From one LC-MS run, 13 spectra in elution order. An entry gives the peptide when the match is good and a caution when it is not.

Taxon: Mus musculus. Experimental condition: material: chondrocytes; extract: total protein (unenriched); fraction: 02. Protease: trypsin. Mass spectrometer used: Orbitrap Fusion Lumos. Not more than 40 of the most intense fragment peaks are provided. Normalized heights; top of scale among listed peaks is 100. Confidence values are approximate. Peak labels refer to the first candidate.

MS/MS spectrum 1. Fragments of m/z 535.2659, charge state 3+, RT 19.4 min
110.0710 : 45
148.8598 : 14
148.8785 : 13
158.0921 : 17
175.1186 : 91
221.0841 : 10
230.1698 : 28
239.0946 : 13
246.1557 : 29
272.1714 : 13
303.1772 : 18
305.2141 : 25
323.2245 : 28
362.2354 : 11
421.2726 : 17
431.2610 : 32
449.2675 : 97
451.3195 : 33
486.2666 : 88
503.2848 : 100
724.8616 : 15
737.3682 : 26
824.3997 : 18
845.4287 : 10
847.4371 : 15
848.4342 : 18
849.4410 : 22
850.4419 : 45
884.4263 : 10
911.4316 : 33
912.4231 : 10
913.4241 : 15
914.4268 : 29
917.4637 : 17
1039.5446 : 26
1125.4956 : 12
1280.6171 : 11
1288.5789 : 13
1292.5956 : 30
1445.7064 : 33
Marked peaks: [(175.12, "y1"), (486.27, "y4"), (737.37, "y7"), (824.40, "y8"), (911.43, "y9"), (362.24, "b1"), (449.27, "b2"), (158.09, "y1-17"), (431.26, "b2-18"), (917.46, "b8-64"), (421.27, "a2"), (110.07, "Imm-H"), (305.21, "whole tag")]
Potential peptides: {"[TMTpro]-GSPM[Oxidation]SSGGHPVDR": "99%"}
Calculated mass: 1602.7745 Da
Precursor error: +0.9 ppm
Measured neutral mass: 1602.776 Da

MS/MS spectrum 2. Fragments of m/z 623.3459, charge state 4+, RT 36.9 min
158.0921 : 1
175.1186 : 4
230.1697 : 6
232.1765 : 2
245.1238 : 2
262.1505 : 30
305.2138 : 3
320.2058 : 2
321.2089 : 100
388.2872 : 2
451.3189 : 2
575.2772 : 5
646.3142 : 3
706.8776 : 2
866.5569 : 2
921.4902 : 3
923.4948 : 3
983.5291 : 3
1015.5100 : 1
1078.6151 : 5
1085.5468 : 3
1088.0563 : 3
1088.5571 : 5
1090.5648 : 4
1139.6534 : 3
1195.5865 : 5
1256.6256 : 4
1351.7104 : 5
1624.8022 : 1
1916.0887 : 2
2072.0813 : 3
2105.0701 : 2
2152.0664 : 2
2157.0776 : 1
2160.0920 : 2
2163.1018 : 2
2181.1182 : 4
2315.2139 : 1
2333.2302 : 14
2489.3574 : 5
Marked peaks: [(175.12, "y1"), (262.15, "y2"), (575.28, "y5"), (646.31, "y6"), (1078.62, "y7"), (1351.71, "y10"), (1624.80, "y13"), (866.56, "b2"), (1139.65, "b5"), (706.88, "b8(2+)"), (1916.09, "b10"), (158.09, "y1-17"), (245.12, "y2-17"), (305.21, "whole tag")]
Potential peptides: {"[TMTpro]-K[TMTpro]EASDGTDK[TMTpro]APTDSR": "99%"}
Calculated mass: 2489.3543 Da
Precursor error: +0.1 ppm
Measured neutral mass: 2489.354 Da

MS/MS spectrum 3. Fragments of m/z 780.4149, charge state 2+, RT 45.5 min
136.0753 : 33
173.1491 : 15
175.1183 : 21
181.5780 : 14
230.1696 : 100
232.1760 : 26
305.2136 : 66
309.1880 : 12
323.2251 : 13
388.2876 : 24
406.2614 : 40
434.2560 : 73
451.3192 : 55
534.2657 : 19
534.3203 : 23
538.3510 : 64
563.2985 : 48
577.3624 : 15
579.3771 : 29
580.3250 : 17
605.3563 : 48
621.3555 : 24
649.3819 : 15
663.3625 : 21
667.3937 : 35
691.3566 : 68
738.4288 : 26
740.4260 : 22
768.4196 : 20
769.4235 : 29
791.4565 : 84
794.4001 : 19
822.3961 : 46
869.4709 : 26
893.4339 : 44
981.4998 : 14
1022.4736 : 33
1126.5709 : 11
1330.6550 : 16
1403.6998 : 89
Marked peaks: [(451.32, "y1"), (538.35, "y2"), (667.39, "y3"), (738.43, "y4"), (869.47, "y5"), (1126.57, "y7"), (434.26, "b1"), (563.30, "b2"), (691.36, "b3"), (822.40, "b4"), (893.43, "b5"), (1022.47, "b6"), (649.38, "y3-18"), (406.26, "a1"), (663.36, "a3"), (794.40, "a4"), (305.21, "whole tag")]
Potential peptides: {"[TMTpro]-EEQMAESK[TMTpro]": "99%"}
Calculated mass: 1558.8158 Da
Precursor error: -0.4 ppm
Measured neutral mass: 1558.815 Da

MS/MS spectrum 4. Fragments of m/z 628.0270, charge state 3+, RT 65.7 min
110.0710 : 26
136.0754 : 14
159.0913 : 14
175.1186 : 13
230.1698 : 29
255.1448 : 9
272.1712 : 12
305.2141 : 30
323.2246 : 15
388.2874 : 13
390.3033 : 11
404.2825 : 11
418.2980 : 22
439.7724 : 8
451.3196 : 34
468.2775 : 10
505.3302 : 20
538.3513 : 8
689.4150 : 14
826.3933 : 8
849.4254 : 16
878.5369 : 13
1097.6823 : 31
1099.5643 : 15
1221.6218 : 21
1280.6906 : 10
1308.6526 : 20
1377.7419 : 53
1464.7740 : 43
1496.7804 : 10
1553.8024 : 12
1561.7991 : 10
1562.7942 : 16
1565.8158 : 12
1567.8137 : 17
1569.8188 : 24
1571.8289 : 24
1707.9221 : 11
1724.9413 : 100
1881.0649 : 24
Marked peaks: [(175.12, "y1"), (272.17, "y2"), (878.54, "y5"), (439.77, "y5(2+)"), (1280.69, "y8"), (1377.74, "y9"), (1464.77, "y10"), (418.30, "b1"), (505.33, "b2"), (689.42, "b4"), (255.14, "y2-17"), (390.30, "a1"), (159.09, "Imm-W"), (305.21, "whole tag")]
Potential peptides: {"[TMTpro]-LSPSWESSK[TMTpro]PR": "99%"}
Calculated mass: 1881.0605 Da
Precursor error: -0.7 ppm
Measured neutral mass: 1881.059 Da

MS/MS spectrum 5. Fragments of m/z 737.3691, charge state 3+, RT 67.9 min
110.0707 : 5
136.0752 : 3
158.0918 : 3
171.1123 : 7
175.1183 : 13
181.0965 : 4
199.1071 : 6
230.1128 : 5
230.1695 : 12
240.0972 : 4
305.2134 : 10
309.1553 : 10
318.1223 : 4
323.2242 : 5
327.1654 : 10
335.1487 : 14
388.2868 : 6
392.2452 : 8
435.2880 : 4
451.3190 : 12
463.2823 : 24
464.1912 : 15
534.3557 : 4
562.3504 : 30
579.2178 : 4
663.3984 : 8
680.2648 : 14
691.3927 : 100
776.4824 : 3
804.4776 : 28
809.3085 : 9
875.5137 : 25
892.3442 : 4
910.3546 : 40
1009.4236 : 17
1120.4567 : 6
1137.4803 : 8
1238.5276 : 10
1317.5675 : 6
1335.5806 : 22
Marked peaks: [(175.12, "y1"), (335.15, "y2"), (464.19, "y3"), (579.22, "y4"), (680.26, "y5"), (809.31, "y6"), (910.35, "y7"), (1009.42, "y8"), (1137.48, "y9"), (1238.53, "y10"), (1335.58, "y11"), (392.25, "b1"), (463.28, "b2"), (562.35, "b3"), (691.39, "b4"), (804.48, "b5"), (875.51, "b6"), (158.09, "y1-17"), (318.12, "y2-17"), (892.34, "y7-18"), (1120.46, "y9-17"), (1317.57, "y11-18"), (435.29, "a2"), (534.36, "a3"), (663.40, "a4"), (776.48, "a5"), (171.11, "AV internal"), (181.10, "PT-18 internal"), (199.11, "PT internal"), (230.11, "TQ internal"), (309.16, "PTQ-18 internal"), (327.17, "PTQ internal"), (305.21, "whole tag")]
Potential peptides: {"[TMTpro]-SAVEIAPTQVTETDEC[Carbamidomethyl]R": "99%"}
Calculated mass: 2209.0857 Da
Precursor error: -0.1 ppm
Measured neutral mass: 2209.085 Da

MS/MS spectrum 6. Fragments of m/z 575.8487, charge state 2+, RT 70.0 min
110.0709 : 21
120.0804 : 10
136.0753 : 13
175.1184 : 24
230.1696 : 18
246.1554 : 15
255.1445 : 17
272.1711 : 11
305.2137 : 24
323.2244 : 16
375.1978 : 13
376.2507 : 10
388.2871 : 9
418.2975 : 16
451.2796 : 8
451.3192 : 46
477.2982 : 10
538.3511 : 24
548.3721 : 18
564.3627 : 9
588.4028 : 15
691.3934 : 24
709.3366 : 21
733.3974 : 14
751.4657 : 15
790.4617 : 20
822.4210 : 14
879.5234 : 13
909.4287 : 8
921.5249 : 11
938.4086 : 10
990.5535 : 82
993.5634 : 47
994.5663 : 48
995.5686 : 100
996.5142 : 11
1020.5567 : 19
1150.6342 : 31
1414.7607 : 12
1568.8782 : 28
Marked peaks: [(175.12, "y1"), (272.17, "y2"), (733.40, "y6"), (418.30, "b1"), (588.40, "b3"), (751.47, "b4"), (879.52, "b5"), (255.14, "y2-17"), (136.08, "Imm-Y"), (305.21, "whole tag")]
Potential peptides: {"[TMTpro]-LGLYQPR": "98%"}
Calculated mass: 1149.6831 Da
Precursor error: -0.2 ppm
Measured neutral mass: 1149.683 Da

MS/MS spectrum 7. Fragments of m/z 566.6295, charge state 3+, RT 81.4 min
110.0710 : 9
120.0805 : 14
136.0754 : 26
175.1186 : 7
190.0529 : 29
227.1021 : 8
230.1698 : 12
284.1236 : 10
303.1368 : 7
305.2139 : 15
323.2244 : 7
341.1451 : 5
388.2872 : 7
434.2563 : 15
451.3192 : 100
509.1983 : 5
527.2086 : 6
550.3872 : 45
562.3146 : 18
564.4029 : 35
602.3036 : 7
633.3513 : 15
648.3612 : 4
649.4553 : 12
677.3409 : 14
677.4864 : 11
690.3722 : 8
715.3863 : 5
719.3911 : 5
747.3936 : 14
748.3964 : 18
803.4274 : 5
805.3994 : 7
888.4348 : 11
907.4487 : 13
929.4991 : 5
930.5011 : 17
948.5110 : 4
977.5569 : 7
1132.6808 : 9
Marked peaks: [(451.32, "y1"), (550.39, "y2"), (649.46, "y3"), (190.05, "b1"), (303.14, "b2"), (284.12, "GPE internal"), (341.15, "GPEG internal"), (527.21, "PEGGEG internal"), (136.08, "Imm-Y"), (305.21, "whole tag")]
Potential peptides: {"[Acetyl]-M[Oxidation]LGPEGGEGYVVK[TMTpro]": "90%"}
Calculated mass: 1696.8667 Da
Precursor error: +0.0 ppm
Measured neutral mass: 1696.867 Da

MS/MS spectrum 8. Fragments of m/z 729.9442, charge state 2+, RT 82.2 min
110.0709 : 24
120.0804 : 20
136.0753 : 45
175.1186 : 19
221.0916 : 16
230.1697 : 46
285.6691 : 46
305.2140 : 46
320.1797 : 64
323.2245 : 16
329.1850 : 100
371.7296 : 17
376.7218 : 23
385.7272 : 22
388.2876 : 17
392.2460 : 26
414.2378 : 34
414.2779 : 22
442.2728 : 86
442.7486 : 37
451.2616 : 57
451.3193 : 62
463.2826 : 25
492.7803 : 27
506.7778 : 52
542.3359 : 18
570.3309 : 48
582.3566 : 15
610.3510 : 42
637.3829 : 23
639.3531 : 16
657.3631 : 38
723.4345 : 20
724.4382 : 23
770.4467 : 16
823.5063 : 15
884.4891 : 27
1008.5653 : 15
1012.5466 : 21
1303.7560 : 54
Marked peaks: [(451.32, "y1"), (637.38, "y3"), (723.43, "b4"), (1008.57, "b7"), (120.08, "Imm-F"), (305.21, "whole tag")]
Potential peptides: {"[TMTpro]-AVFTVDAK[TMTpro]": "75%", "[TMTpro]-SAILTSMK[TMTpro]": "15%"}
More than one peptide fits the precursor and some of the fragments.
Measured neutral mass: 1457.874 Da

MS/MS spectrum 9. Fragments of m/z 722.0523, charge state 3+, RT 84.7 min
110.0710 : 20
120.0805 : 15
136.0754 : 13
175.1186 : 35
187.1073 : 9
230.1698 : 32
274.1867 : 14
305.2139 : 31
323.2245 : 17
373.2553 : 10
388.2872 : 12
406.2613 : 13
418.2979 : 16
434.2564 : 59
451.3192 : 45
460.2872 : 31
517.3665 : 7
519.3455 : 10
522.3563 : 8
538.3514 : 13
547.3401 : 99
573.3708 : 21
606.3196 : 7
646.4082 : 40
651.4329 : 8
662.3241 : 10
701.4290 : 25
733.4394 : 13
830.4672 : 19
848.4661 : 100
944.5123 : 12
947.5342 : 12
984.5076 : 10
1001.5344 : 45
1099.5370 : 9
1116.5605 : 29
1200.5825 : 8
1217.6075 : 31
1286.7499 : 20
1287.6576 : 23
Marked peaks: [(175.12, "y1"), (274.19, "y2"), (373.26, "y3"), (460.29, "y4"), (573.37, "y5"), (701.43, "y6"), (830.47, "y7"), (944.51, "y8"), (1001.53, "y9"), (1116.56, "y10"), (1217.61, "y11"), (434.26, "b1"), (547.34, "b2"), (646.41, "b3"), (733.44, "b4"), (848.47, "b5"), (947.53, "b6"), (984.51, "y9-17"), (1099.54, "y10-17"), (1200.58, "y11-17"), (406.26, "a1"), (519.35, "a2"), (187.11, "VS internal"), (305.21, "whole tag")]
Potential peptides: {"[TMTpro]-EIVSDVTDGNEQLSVVR": "99%"}
Calculated mass: 2163.1344 Da
Precursor error: +0.3 ppm
Measured neutral mass: 2163.135 Da

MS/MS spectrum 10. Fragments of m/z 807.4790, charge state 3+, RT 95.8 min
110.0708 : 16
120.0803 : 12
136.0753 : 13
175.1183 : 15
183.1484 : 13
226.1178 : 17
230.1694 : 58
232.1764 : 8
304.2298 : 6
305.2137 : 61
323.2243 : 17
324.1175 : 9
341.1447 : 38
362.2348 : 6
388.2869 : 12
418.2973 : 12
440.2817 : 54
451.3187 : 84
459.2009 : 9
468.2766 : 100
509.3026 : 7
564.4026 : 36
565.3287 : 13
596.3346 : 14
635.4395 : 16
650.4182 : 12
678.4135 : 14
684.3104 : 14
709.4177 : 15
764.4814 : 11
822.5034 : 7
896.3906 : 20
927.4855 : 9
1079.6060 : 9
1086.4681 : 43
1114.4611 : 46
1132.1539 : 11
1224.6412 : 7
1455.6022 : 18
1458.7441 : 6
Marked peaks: [(451.32, "y1"), (564.40, "y2"), (635.44, "y3"), (764.48, "y4"), (362.23, "b1"), (509.30, "b2"), (596.33, "b3"), (709.42, "b4"), (822.50, "b5"), (1224.64, "b9"), (120.08, "Imm-F"), (305.21, "whole tag")]
Potential peptides: {"[TMTpro]-GFSLLSAEDK[TMTpro]EALK[TMTpro]": "99%"}
Calculated mass: 2419.4144 Da
Precursor error: +0.3 ppm
Measured neutral mass: 2419.415 Da

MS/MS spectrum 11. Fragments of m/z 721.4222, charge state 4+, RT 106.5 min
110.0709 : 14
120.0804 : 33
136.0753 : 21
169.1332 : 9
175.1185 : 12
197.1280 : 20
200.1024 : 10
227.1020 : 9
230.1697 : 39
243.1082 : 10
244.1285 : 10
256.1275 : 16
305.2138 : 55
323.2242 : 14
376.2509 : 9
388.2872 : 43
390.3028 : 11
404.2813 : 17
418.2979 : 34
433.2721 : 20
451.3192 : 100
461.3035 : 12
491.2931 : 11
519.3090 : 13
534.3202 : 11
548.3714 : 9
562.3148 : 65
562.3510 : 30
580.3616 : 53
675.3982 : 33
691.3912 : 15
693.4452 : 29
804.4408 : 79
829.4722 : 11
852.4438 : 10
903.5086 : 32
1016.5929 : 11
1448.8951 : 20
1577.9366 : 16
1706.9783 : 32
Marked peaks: [(451.32, "y1"), (580.36, "y2"), (693.45, "y3"), (433.27, "b1"), (562.31, "b2"), (675.40, "b3"), (804.44, "b4"), (903.51, "b5"), (1016.59, "b6"), (1448.90, "b7"), (1577.94, "b8"), (1706.98, "b9"), (562.35, "y2-18"), (534.32, "a2"), (200.10, "AQ internal"), (243.11, "GNA internal"), (691.39, "K[TMTpro]EE internal"), (305.21, "whole tag")]
Potential peptides: {"[TMTpro]-QEIEVLK[TMTpro]EEIGNAQLEK[TMTpro]": "99%"}
Calculated mass: 2881.6582 Da
Precursor error: +0.5 ppm
Measured neutral mass: 2881.660 Da

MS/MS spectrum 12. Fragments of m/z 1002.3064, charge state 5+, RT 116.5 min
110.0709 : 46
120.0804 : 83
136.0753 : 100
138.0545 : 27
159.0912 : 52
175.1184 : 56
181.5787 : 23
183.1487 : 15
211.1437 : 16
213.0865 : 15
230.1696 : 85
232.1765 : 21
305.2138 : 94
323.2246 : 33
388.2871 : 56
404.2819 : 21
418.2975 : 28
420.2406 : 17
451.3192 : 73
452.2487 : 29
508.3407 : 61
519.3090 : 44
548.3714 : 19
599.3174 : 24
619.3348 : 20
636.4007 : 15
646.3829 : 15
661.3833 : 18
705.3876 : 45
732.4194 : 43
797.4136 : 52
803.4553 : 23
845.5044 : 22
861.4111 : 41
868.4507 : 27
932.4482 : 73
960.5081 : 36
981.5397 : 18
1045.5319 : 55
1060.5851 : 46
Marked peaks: [(451.32, "y1"), (508.34, "y2"), (636.40, "y3"), (452.25, "b1"), (599.32, "b2"), (861.41, "b4"), (932.45, "b5"), (1045.53, "b6"), (797.41, "b4-64"), (868.45, "b5-64"), (981.54, "b6-64"), (732.42, "SK[TMTpro]DP internal"), (120.08, "Imm-F"), (136.08, "Imm-Y"), (159.09, "Imm-W"), (305.21, "whole tag")]
Potential peptides: {"[TMTpro]-M[Oxidation]FFDALYDEDVVK[TMTpro]EDAFYSWESSK[TMTpro]DPAEQQGK[TMTpro]": "90%"}
Calculated mass: 5006.4954 Da
Precursor error: +0.0 ppm
Measured neutral mass: 5006.496 Da

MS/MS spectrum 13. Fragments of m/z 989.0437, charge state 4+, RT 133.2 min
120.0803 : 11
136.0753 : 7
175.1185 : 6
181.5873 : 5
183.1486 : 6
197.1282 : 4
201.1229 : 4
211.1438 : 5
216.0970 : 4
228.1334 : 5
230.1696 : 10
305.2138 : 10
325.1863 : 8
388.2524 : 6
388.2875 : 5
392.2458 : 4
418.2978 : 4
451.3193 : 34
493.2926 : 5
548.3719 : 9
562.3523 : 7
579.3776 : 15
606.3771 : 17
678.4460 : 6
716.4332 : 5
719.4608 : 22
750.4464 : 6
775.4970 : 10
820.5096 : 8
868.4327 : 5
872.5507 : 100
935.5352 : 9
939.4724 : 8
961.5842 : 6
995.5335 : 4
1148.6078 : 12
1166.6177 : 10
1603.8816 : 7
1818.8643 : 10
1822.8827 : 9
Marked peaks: [(451.32, "y1"), (579.38, "y2"), (678.45, "y3"), (775.50, "y4"), (388.25, "y4(2+)"), (872.55, "y5"), (392.25, "b1"), (493.29, "b2"), (606.38, "b3"), (719.46, "b4"), (820.51, "b5"), (935.54, "b6"), (1166.62, "b9"), (1603.88, "b13"), (562.35, "y2-17"), (1148.61, "b9-18"), (183.15, "PI-28 internal"), (197.13, "PV internal"), (211.14, "PI internal"), (216.10, "NT internal"), (228.13, "IN internal"), (325.19, "PIN internal"), (120.08, "Imm-F"), (305.21, "whole tag")]
Potential peptides: {"[TMTpro]-STLITDGSSPINLFNTAFGLLGLGSDGQPPVQK[TMTpro]": "90%"}
Calculated mass: 3952.1443 Da
Precursor error: +0.4 ppm
Measured neutral mass: 3952.146 Da